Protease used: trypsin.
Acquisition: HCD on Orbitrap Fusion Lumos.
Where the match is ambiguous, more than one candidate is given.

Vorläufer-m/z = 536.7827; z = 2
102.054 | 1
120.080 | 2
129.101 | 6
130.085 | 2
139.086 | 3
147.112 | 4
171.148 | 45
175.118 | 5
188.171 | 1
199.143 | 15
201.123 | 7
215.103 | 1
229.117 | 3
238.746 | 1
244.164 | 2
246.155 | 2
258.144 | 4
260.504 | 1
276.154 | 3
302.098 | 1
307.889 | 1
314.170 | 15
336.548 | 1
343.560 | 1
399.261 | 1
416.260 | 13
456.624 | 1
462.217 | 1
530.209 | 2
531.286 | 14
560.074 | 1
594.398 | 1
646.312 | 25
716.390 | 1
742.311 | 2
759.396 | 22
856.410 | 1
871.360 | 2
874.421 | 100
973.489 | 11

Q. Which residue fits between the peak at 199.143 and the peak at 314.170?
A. The match is aspartate (D): gap 115.027, residue mass 115.027.

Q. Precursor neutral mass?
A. Subtract 1.00728 from the m/z and multiply the result by 2: 1071.551 Da.

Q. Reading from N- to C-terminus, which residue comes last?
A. Arginine [R].

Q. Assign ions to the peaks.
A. 171.148 [a2+]; 175.118 [y1+]; 199.143 [b2+]; 201.123 [int. DI-CO]; 215.103 [int. VD]; 229.117 [int. DI]; 246.155 [y2+]; 302.098 [int. DDA]; 314.170 [b3+]; 416.260 [y4+]; 531.286 [y5+]; 646.312 [y6+]; 759.396 [y7+]; 856.410 [y8-H2O+]; 874.421 [y8+]; 973.489 [y9+]

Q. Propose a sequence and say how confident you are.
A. VVDIDDAVAR
Match confidence: almost certain

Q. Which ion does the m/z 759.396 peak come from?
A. The peak at m/z 759.396 is assigned to y7+, which represents the last 7 residues (IDDAVAR), charge 1+.

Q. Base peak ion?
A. mz=874.421; ion=y8+; description=the last 8 residues (DIDDAVAR), charge 1+

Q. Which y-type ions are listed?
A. y1, y2, y4, y5, y6, y7, y8 and y9.